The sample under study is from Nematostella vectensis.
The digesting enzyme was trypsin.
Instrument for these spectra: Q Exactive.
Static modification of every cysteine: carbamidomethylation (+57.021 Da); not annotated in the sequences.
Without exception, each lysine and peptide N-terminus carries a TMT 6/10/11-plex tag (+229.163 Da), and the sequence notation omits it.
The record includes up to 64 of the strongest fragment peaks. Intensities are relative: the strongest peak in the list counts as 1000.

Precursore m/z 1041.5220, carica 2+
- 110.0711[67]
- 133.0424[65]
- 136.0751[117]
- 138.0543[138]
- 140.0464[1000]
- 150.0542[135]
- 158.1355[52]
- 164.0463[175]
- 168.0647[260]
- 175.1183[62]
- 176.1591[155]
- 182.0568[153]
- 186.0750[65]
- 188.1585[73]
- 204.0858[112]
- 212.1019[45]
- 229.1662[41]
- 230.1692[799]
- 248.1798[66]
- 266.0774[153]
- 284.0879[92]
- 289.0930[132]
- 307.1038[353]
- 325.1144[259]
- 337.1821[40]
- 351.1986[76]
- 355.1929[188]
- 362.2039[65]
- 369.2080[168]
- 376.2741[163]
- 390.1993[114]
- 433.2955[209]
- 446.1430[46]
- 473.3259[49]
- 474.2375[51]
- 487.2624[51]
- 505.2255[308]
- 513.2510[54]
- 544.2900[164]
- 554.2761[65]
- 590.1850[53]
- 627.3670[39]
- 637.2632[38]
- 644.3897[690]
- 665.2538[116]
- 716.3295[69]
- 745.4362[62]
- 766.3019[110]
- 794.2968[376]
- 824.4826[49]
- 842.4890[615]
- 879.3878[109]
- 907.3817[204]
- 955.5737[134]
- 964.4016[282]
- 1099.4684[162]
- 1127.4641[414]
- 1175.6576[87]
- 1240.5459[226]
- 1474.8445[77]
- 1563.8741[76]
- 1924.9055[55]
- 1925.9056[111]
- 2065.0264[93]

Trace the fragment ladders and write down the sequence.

Precursor m/z 1041.5220, charge 2+, neutral mass 2081.029 Da.

Take water plus a proton (19.018) as the start and read the y series from the C-terminus:
y1 376.2741: +357.2563 = K(+229.16)
y2 433.2955: +57.0214 = G
y4 644.3897: +211.0942 = a gap that may be N + P (this step gives no order)
y5 745.4362: +101.0465 = T
y6 842.4890: +97.0528 = P
y7 955.5737: +113.0847 = L/I
y9 1175.6576: +220.0839 = a gap that may be G + Y (this step gives no order)
Subtracting the last y ion from MH+: 906.38 = a gap that this step does not resolve

b ladder (N-terminus first), start = proton (1.007):
b1 390.1993: +389.1920 = C(+57.02) with the terminal +229.16
b2 505.2255: +115.0262 = D
b3 665.2538: +160.0283 = C(+57.02)
b4 794.2968: +129.0430 = E
b5 907.3817: +113.0849 = L/I
b6 964.4016: +57.0199 = G
b7 1127.4641: +163.0625 = Y
b8 1240.5459: +113.0818 = L/I

Together the steps give CDCELGYLPT[211.0942 Da]GK, with each open stretch written as its mass. L stands for leucine or isoleucine, which have the same mass.

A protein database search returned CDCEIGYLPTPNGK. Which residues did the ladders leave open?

211.0942 Da is PN, whose residues add up to 211.096.
Total: 2081.033 Da calculated, 2081.029 Da from the precursor.

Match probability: 0.99
Fragment annotation:
133.04: Imm-C(cam)
136.08: Imm-Y
212.10: internal PN
230.17: whole tag
362.20: a1
376.27: y1
390.20: b1
433.30: y2
505.23: b2
627.37: y4-NH3
637.26: a3
644.39: y4
665.25: b3
745.44: y5
766.30: a4
794.30: b4
824.48: y6-H2O
842.49: y6
879.39: a5
907.38: b5
955.57: y7
964.40: b6
1099.47: a7
1127.46: b7
1175.66: y9
1240.55: b8